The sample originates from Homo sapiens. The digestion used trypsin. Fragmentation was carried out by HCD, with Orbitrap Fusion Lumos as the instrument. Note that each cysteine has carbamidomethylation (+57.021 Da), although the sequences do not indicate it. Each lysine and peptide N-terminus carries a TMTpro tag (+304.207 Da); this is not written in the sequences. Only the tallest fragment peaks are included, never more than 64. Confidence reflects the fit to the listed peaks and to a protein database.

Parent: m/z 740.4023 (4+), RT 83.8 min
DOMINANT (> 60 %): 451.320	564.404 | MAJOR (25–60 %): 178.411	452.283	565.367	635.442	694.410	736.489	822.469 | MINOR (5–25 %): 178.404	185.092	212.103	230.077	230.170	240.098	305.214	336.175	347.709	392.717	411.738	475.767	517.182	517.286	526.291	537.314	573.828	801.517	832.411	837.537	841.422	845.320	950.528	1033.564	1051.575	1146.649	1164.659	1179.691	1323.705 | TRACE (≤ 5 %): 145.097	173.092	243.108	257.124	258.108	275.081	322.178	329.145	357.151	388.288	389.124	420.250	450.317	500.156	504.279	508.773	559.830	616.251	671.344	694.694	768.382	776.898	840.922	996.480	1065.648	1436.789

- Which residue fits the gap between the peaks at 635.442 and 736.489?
  Measured gap 101.047 versus residue mass 101.048: a match to threonine (T).

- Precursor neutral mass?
  Taking the proton mass 1.00728 off the m/z and then multiplying by 4 gives 2957.580 Da.

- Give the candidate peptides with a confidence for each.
  FLEQQTLCNNQVNDLTTALK (99%)

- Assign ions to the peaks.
  y1 = 451.32, y2 = 564.40, y3 = 635.44, y4 = 736.49, y5 = 837.54, y7 = 1065.65, y8 = 1179.69, b1 = 452.28, b2 = 565.37, b3 = 694.41, b4 = 822.47, b5 = 950.53, b6 = 1051.58, b7 = 1164.66, b6-H2O = 1033.56, b7-H2O = 1146.65, int TA-CO = 145.10, int TA = 173.09, int ND = 230.08, int EQ-H2O = 240.10, int NQ = 243.11, int QQ = 257.12, int EQ = 258.11, int CN = 275.08, int VND = 329.15, int NNQ = 357.15, int CNN = 389.12, int CNNQ = 517.18, tag ion = 305.21